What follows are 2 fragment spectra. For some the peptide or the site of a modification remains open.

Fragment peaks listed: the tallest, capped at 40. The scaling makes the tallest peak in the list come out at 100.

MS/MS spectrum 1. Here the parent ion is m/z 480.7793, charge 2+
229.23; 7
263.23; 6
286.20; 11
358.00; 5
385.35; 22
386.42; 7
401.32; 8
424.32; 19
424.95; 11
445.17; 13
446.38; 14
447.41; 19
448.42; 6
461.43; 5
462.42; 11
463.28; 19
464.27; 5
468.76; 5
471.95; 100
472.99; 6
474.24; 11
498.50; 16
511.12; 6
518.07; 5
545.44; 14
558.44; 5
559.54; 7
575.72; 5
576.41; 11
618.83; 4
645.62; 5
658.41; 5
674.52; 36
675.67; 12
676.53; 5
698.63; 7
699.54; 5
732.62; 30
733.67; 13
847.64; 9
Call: IDSFLPLR (80%); alternatively IDSFLPIR (15%)
The sequence fits with Ile and with Leu.
Explained peaks (top candidate):
ion	m/z
y3	385.35
y4	498.50
y5	645.62
y6	732.62
y7	847.64
y7++	424.32
b2	229.23
b4	463.28
b5	576.41
b5-H2O	558.44
parent-H2O++	471.95
y3 isotope	386.42
b4 isotope	464.27
y6 isotope	733.67

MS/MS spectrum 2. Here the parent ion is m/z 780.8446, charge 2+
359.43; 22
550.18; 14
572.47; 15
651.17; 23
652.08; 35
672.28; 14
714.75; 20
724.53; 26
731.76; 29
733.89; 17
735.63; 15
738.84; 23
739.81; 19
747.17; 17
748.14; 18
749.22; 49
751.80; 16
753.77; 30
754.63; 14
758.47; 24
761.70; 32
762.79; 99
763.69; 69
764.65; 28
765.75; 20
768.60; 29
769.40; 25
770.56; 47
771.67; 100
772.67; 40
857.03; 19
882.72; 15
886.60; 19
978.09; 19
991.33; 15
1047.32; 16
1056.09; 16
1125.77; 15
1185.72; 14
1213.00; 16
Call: SGGM[Oxidation]SNEM[Oxidation]YNVIAR (50%); alternatively SGGM[Oxidation]SNEM[Oxidation]YNVLAR (50%)
The sequence fits with Ile and with Leu.
Explained peaks (top candidate):
ion	m/z
y3	359.43
y5	572.47
y6	735.63
y9	1125.77
b6	550.18
parent-H2O++	771.67

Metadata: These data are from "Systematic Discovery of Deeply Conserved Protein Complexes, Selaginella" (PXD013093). Sample organism: Selaginella moellendorffii. Sample details: run type: fraction series; material: green tissue; extract: native protein extract, size exclusion chromatography; fraction: SEC fraction 05. Enzyme: trypsin. The experiment used Orbitrap Fusion Lumos as its mass spectrometer. Fragment masses are of low resolution, good to about 0.5 m/z.